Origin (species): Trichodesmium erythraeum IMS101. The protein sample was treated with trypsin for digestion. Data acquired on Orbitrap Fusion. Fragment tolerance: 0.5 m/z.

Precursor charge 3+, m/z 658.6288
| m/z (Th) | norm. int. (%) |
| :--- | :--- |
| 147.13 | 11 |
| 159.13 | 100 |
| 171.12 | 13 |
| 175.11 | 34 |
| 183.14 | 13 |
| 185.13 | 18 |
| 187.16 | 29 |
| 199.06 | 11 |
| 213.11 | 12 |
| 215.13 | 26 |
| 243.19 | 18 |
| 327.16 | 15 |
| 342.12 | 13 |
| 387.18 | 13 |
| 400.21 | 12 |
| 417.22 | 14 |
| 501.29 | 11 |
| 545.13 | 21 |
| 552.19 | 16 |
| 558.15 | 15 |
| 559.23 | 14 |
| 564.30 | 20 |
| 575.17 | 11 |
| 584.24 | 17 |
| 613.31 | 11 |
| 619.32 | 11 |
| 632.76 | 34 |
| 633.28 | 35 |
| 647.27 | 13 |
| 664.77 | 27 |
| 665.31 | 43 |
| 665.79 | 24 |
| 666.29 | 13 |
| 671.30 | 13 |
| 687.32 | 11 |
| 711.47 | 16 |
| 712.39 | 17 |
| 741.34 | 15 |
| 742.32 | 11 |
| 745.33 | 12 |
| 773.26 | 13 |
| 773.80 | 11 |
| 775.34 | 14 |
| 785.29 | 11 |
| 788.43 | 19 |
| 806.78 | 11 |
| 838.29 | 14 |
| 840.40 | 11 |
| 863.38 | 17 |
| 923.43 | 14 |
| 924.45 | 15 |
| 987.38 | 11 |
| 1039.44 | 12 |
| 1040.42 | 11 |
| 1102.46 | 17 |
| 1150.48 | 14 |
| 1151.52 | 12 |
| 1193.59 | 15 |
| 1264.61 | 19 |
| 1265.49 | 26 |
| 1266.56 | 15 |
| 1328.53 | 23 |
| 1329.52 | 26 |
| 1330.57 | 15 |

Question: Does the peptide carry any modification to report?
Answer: Yes. The peptide carries the following: carbamidomethylation on C6 and oxidation on M10.

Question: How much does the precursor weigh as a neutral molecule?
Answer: Applying (m/z − 1.00728) × 3 yields 1972.865 Da.

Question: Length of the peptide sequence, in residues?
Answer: It contains 16 residues.

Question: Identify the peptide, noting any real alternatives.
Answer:
- SVLEGC[+57.0215]PEDM[+15.9949]EFFNKR - 99%

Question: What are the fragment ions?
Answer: 159.13: a2 | 175.11: y1 | 187.16: b2 | 400.21: y3-NH3 | 417.22: y3 | 564.30: y4 | 664.77: y10(2+) | 711.47: y5 | 773.26: y12(2+) | 838.29: y13(2+) | 840.40: y6 | 987.38: b9 or y7 | 1102.46: y8 | 1328.53: y10

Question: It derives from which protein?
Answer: Asparagine--tRNA ligase (asnS, Q112U9), residues 273 to 288.

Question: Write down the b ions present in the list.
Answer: b2.